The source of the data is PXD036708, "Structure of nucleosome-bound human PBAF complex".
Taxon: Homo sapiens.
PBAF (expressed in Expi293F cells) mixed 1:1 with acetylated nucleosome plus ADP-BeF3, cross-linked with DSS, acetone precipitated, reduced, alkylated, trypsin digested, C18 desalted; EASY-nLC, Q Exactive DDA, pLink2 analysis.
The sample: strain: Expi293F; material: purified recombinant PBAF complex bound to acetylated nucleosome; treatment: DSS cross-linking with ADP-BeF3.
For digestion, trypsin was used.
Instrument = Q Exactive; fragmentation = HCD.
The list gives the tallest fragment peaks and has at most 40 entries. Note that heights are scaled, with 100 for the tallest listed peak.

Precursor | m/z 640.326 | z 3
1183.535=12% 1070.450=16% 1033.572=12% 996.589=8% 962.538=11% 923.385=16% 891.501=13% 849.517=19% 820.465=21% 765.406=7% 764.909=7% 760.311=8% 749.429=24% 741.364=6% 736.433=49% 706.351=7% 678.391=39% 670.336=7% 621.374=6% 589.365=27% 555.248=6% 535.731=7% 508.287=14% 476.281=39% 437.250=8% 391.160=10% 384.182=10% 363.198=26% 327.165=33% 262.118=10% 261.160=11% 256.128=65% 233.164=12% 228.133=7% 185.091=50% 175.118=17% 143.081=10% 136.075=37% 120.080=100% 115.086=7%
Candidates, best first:
* FNEPGSQYFIFLLSTR | 99%
Molecular formula: C91H131N21O25 | Bond coverage: 9 of 15 | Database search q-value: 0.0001 | Protein match: SWI/SNF-related matrix-associated actin-dependent regulator of chromatin subfamily A member 2 (SMARCA2, P51531) | Position in protein: 1112-1127 | Species: Homo sapiens | Neutral mass: 1917.956 Da | Residues whose order the peaks leave open: F1-N2, P4-Y8, S14-T15
Matched peaks: {"120.08": "immonium F", "736.43": "y6", "476.28": "y4", "136.08": "immonium Y", "589.37": "y5", "363.20": "y3", "849.52": "y7", "175.12": "y1", "923.39": "b8", "1070.45": "b9", "1183.54": "b10", "233.16": "internal FI-28", "261.16": "internal FI", "391.16": "b3", "262.12": "b2", "996.59": "y8", "765.41": "y13^2 13C", "764.91": "y13^2"}